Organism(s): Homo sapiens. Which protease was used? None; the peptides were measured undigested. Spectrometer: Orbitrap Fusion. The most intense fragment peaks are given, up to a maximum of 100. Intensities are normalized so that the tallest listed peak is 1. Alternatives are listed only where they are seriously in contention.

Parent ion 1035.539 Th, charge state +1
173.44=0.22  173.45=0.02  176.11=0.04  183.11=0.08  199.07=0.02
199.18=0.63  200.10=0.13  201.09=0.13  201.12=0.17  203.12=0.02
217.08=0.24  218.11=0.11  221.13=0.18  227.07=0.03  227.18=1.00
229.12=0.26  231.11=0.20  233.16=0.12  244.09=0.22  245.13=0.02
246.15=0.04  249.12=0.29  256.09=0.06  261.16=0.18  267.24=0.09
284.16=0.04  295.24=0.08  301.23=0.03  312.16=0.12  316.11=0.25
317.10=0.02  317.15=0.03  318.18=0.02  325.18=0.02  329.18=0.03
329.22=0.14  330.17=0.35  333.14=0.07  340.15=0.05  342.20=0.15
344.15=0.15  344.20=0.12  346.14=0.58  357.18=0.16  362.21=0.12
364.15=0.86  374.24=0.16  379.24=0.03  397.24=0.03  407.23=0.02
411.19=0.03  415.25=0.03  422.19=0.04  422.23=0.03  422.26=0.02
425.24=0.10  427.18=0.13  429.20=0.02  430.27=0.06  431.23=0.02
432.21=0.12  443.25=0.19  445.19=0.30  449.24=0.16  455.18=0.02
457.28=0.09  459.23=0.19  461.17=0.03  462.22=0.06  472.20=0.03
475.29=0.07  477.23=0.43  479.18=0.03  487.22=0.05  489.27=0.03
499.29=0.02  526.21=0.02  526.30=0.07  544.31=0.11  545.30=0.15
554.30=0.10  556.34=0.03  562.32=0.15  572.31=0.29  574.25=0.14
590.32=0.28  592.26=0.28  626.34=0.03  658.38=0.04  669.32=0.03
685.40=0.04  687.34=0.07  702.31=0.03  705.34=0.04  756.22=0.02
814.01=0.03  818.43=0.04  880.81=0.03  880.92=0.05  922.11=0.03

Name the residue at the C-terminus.
A = alanine.

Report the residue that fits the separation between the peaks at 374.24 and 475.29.
The two peaks differ by 101.05; this matches threonine (T), residue mass 101.05.

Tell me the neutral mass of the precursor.
1034.532 Da [(m/z − 1.00728) × 1].

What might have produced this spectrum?
LLFTDLDQA, 0.98

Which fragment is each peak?
- y2, 218.11
- y3, 333.14
- b2, 227.18
- b3, 374.24
- b4, 475.29
- b5, 590.32
- b7, 818.43
- y2-H2O, 200.10
- y4-NH3, 429.20
- b4-H2O, 457.28
- b5-H2O, 572.31
- b6-H2O, 685.40
- a2, 199.18
- a5, 562.32
- internal TDL-H2O, 312.16
- internal TDL, 330.17
- internal DLD, 344.15
- internal LFT-H2O, 344.20
- internal FTD-H2O, 346.14
- internal LDQ, 357.18
- internal LFT, 362.21
- internal FTD, 364.15
- internal TDLD, 445.19
- internal DLDQ, 472.20
- internal LFTD, 477.23

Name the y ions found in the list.
y2 and y3.

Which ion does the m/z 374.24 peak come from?
m/z 374.24 is labelled b3, which refers to the first 3 residues (LLF), charge 1+.

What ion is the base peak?
m/z 227.18 is b2: the first 2 residues (LL), charge 1+.

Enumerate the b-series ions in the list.
b2, b3, b4, b5 and b7.